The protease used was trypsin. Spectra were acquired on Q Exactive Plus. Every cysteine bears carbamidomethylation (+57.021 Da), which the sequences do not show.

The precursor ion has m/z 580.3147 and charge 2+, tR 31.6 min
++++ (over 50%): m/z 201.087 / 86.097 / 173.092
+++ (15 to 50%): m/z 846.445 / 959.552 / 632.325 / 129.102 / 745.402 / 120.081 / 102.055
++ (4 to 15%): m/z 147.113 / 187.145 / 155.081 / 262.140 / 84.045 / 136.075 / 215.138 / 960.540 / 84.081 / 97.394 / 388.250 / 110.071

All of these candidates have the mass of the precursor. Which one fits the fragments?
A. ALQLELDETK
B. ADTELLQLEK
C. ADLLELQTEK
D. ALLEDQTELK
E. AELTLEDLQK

E - AELTLEDLQK.

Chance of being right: 0.99
What each peak is: 84.05 = immonium E-H2O, 84.08 = immonium K-NH3, 86.10 = immonium L/I, 102.06 = immonium E, 129.10 = y1-H2O, 147.11 = y1, 173.09 = a2, 187.15 = int. LT-CO, 201.09 = b2, 215.14 = int. LT, 388.25 = y3, 632.33 = y5, 745.40 = y6, 846.45 = y7, 959.55 = y8